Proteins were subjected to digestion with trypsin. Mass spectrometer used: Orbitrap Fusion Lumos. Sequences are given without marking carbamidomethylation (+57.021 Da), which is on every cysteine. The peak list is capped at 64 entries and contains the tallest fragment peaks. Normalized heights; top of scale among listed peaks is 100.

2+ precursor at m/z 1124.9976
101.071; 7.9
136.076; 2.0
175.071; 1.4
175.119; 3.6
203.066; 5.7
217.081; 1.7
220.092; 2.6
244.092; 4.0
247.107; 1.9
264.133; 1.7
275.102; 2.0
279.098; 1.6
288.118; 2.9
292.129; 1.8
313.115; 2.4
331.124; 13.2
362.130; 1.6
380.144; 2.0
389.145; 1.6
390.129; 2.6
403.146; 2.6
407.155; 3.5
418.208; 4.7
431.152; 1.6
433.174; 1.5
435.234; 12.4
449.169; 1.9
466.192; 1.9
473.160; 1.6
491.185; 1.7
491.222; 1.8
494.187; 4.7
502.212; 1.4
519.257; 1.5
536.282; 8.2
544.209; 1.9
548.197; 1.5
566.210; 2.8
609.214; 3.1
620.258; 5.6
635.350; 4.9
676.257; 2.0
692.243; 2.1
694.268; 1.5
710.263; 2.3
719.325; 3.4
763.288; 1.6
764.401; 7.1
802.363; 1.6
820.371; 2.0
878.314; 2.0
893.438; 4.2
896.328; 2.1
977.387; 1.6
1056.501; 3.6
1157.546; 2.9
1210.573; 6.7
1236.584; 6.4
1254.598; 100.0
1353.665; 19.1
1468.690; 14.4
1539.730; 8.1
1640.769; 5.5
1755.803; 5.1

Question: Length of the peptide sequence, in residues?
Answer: Residue count: 19.

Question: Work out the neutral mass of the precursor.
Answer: With 1.00728 as the proton mass, (m/z − 1.00728) × 2 = 2247.981 Da.

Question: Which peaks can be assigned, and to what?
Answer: 101.071 Q immonium; 136.076 Y immonium; 175.071 a2; 175.119 y1; 203.066 b2; 217.081 internal DT; 244.092 internal DQ; 264.133 internal QY-CO; 279.098 internal YD; 288.118 internal DTA; 292.129 internal QY; 313.115 b3-H2O; 331.124 b3; 380.144 internal YDT; 403.146 internal DTAD; 407.155 internal DQY; 418.208 y3-NH3; 435.234 y3; 466.192 a4; 494.187 b4; 519.257 y4-NH3; 536.282 y4; 609.214 b5; 620.258 internal PTYEE; 635.350 y5; 710.263 b6; 719.325 internal PTYEEV; 763.288 b7-H2O; 878.314 b8-H2O; 893.438 y7; 896.328 b8; 977.387 b9-H2O; 1056.501 y8; 1157.546 y9; 1236.584 y10-H2O; 1254.598 y10; 1353.665 y11; 1468.690 y12; 1539.730 y13; 1640.769 y14; 1755.803 y15

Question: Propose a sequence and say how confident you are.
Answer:
* SDQYDTADVPTYEEVTPYR, confident

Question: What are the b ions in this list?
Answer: b2, b3, b4, b5, b6 and b8.

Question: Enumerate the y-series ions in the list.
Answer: y1, y3, y4, y5, y7, y8, y9, y10, y11, y12, y13, y14 and y15.